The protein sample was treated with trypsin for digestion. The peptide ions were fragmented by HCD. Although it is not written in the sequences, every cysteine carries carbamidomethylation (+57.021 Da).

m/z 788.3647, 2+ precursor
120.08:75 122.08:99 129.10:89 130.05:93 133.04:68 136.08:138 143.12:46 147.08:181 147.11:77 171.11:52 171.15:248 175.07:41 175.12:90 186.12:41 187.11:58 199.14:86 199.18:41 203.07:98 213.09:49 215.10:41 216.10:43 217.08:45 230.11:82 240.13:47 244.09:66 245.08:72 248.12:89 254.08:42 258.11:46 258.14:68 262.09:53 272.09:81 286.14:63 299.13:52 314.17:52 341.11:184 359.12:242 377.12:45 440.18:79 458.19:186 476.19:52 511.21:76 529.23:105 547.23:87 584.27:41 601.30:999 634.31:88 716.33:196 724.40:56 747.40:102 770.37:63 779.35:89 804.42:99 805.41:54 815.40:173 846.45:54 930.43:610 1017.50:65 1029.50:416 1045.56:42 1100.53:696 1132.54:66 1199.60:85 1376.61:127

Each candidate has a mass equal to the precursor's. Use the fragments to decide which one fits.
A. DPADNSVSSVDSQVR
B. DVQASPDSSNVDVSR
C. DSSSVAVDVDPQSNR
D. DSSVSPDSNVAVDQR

Candidate C: DSSSVAVDVDPQSNR. b and y ions with a match: 2 for A, 2 for B, 11 for C and 4 for D.

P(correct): 99%
Annotated peaks: 143.12 (int(VA-CO)), 171.11 (int(VA)), 175.07 (a_2), 175.12 (y_1), 187.11 (int(SV)), 203.07 (b_2), 213.09 (int(DP)), 215.10 (int(VD)), 216.10 (int(QS)), 240.13 (int(SVA-H2O)), 258.14 (int(SVA)), 272.09 (b_3-H2O), 286.14 (int(AVD)), 314.17 (int(VDV)), 359.12 (b_4-H2O), 458.19 (b_5-H2O), 476.19 (b_5), 529.23 (b_6-H2O), 547.23 (b_6), 584.27 (y_5-NH3), 601.30 (y_5), 716.33 (y_6), 815.40 (y_7), 930.43 (y_8), 1029.50 (y_9), 1100.53 (y_10), 1199.60 (y_11)